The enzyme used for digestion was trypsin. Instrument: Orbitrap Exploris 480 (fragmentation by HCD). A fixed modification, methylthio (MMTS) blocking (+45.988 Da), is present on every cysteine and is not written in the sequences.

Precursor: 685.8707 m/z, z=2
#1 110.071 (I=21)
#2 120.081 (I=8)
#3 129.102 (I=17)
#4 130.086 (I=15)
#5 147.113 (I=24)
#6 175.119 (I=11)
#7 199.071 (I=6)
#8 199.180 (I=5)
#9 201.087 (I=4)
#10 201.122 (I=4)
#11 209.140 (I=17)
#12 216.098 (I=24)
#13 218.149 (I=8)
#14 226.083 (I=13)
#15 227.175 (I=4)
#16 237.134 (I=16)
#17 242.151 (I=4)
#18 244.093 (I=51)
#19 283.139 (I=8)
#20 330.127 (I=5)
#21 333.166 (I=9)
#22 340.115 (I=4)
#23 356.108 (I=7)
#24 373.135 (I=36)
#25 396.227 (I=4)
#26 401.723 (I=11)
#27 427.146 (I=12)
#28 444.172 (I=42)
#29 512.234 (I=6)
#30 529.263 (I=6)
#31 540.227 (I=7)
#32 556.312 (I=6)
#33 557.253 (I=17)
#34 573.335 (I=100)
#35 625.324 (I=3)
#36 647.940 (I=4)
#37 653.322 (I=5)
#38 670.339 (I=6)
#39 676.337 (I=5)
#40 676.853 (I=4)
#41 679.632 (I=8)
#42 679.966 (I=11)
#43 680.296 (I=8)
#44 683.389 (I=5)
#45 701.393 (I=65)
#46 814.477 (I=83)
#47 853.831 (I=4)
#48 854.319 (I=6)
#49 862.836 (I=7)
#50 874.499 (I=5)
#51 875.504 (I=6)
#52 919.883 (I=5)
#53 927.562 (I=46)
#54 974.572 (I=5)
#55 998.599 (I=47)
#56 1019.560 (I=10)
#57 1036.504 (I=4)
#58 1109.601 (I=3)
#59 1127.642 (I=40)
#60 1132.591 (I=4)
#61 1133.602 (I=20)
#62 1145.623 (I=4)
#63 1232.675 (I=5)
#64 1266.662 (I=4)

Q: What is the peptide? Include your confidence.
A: NEEALLQPSLTR, confident

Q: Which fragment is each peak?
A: 175.119 -> y1, 199.180 -> int. LL-CO, 201.087 -> int. EA, 201.122 -> int. SL, 216.098 -> a2, 226.083 -> b2-H2O, 227.175 -> int. LL, 242.151 -> int. LQ, 244.093 -> b2, 330.127 -> int. EEA, 356.108 -> b3-NH3, 373.135 -> b3, 427.146 -> b4-NH3, 444.172 -> b4, 529.263 -> a5, 540.227 -> b5-NH3, 556.312 -> y5-NH3, 557.253 -> b5, 573.335 -> y5, 670.339 -> b6, 683.389 -> y6-H2O, 701.393 -> y6, 814.477 -> y7, 927.562 -> y8, 998.599 -> y9, 1127.642 -> y10

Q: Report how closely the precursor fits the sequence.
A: Calculated m/z: 685.8673; error: +4.9 ppm.

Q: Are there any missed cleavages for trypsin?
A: None.

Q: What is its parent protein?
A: Syntaxin-17 (Stx17, Q9Z158), residues 122 to 133.